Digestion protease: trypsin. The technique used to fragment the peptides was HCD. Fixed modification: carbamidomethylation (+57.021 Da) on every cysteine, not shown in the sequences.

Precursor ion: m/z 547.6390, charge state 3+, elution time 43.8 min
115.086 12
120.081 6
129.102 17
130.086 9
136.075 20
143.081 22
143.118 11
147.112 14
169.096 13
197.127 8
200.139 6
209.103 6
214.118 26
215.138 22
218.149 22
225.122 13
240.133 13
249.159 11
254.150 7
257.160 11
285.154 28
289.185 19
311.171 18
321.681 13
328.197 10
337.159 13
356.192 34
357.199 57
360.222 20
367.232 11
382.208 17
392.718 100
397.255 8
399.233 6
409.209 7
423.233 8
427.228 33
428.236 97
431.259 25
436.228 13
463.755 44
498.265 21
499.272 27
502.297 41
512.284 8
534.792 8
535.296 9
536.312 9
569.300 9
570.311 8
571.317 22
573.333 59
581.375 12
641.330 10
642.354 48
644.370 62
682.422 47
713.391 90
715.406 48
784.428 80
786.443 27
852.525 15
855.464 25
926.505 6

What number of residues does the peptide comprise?
The peptide is 19 residues long.

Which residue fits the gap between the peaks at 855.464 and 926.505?
The step is 71.041; alanine (A) has residue mass 71.037 and matches it.

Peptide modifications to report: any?
Yes: carbamylation on the N-terminus.

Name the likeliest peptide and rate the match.
#1 [+43.0058]-KAPGTKGTAAAAAAAAAAK (prob. 0.99)

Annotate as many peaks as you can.
internal-AA-CO at 115.086, y1-H2O at 129.102, y1-NH3 at 130.086, internal-AA at 143.081, y1 at 147.112, internal-AP at 169.096, y2-H2O at 200.139, internal-AAA at 214.118, y2 at 218.149, internal-AAAA at 285.154, y3 at 289.185, y4 at 360.222, b8^2 at 392.718, b9^2 at 428.236, y5 at 431.259, b10^2 at 463.755, b5 at 498.265, b11^2 at 499.272, y6 at 502.297, b12^2 at 534.792, b12^2 iso1 at 535.296, b13^2 at 570.311, y7 at 573.333, y16-H2O^2 at 642.354, y8 at 644.370, y9 at 715.406, b8 at 784.428, y10 at 786.443, b9 at 855.464, b10 at 926.505

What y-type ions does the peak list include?
y1, y2, y3, y4, y5, y6, y7, y8, y9 and y10.

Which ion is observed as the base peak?
It is b8^2 at m/z 392.718: the first 8 residues (KAPGTKGT), charge 2+.

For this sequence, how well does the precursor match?
Theoretical m/z 547.6408; mass error -3.3 ppm.